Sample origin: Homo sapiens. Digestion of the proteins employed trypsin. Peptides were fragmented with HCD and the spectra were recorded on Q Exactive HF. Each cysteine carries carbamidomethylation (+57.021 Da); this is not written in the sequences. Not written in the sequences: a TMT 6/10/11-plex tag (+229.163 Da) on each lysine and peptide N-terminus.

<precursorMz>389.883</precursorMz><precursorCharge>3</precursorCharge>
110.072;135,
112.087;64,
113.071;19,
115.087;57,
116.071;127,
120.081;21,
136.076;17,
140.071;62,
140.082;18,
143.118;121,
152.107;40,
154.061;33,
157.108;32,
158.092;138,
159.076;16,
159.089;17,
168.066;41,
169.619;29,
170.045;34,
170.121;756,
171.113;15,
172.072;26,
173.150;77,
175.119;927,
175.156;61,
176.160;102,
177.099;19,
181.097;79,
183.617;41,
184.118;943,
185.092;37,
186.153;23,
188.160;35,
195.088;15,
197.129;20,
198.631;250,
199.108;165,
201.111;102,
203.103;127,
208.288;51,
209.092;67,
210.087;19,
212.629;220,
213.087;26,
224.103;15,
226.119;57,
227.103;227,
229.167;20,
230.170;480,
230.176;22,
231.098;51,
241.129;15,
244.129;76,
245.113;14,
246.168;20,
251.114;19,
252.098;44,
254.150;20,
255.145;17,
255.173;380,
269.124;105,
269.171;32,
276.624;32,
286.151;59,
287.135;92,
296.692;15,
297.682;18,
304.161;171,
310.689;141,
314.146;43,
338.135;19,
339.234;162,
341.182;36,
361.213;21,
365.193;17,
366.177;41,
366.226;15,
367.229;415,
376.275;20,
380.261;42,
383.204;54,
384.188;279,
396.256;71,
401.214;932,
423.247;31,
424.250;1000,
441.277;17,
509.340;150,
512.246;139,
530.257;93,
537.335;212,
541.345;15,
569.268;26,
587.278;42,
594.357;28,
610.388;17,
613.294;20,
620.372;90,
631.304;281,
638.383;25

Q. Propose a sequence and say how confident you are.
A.
- HGLTEPER - very strong

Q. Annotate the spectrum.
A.
110.072 → imm. H
112.087 → imm. R-NH3
143.118 → GL-CO internal
157.108 → y1-H2O+
158.092 → y1-NH3+
171.113 → GL internal
175.119 → y1+
184.118 → b1++
199.108 → EP-CO internal
201.111 → y3++
203.103 → TE-CO internal
209.092 → EP-H2O internal
212.629 → b2++
213.087 → TE-H2O internal
227.103 → EP internal
230.170 → intact tag
231.098 → TE internal
269.171 → b3++
286.151 → y2-H2O+
287.135 → y2-NH3+
304.161 → y2+
310.689 → b4-H2O++
339.234 → a1+
367.229 → b1+
383.204 → y3-H2O+
384.188 → y3-NH3+
396.256 → a2+
401.214 → y3+
424.250 → b2+
509.340 → a3+
512.246 → y4-H2O+
530.257 → y4+
537.335 → b3+
610.388 → a4+
613.294 → y5-H2O+
620.372 → b4-H2O+
631.304 → y5+
638.383 → b4+